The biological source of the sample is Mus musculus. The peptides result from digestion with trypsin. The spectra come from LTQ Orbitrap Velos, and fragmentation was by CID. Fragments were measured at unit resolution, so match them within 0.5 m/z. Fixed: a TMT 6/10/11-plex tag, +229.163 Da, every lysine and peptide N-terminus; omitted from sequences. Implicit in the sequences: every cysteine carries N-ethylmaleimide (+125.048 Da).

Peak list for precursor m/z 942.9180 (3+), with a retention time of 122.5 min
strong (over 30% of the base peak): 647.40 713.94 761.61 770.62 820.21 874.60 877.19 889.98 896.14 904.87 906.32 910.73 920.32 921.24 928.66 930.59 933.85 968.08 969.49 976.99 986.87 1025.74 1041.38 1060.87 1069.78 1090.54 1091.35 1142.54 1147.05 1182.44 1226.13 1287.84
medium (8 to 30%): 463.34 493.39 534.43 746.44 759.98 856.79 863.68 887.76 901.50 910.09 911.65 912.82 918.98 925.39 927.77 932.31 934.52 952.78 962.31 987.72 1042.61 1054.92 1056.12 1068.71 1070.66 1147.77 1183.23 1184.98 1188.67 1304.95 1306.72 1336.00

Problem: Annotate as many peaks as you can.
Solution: 463.34 = y(2); 534.43 = y(3); 647.40 = y(4); 746.44 = y(5); 874.60 = y(6); 1188.67 = y(9); 1287.84 = y(10); 856.79 = b(4); 493.39 = b(5)++; 713.94 = b(10)++; 770.62 = b(11)++; 820.21 = b(12)++; 877.19 = b(13)++; 976.99 = b(15)++; 1041.38 = b(16)++; 1090.54 = b(17)++; 1147.05 = b(18)++; 1226.13 = b(20)++

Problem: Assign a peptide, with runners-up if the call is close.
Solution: VAKVEPAVSSIVNSIQVLASK, 99%

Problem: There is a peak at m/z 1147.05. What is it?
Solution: m/z 1147.05 corresponds to b(18)++, i.e. the first 18 residues (VAKVEPAVSSIVNSIQVL), charge 2+.

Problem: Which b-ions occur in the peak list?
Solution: b4, b5, b10, b11, b12, b13, b15, b16, b17, b18 and b20.

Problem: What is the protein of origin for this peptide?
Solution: Ribosome-binding protein 1 (Rrbp1, Q99PL5), residues 146 to 166.

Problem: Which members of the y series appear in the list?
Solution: y2, y3, y4, y5, y6, y9 and y10.